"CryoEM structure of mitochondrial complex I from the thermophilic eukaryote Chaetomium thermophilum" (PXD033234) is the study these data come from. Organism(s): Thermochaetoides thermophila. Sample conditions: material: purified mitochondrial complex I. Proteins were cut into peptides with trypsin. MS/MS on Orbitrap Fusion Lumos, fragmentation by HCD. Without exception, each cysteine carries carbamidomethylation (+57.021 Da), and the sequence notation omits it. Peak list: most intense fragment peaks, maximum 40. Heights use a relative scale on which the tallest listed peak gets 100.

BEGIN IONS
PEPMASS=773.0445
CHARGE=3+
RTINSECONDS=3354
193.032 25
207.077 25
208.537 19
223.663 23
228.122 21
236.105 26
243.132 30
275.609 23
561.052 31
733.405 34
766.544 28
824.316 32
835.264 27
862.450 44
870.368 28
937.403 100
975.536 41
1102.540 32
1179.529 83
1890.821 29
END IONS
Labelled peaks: 243.132 (internal-LE); 733.405 (y7); 824.316 (b8); 862.450 (y8); 937.403 (b9); 975.536 (y9); 1179.529 (b11)
Peptide call: AANEHEDGLLEYLEDIIGTSK (high)
Backbone bonds with an ion: 6 of 20
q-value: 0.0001
Neutral mass: 2316.112 Da
Residues the ladder does not order: A1-G8, L10-E11, D15-K21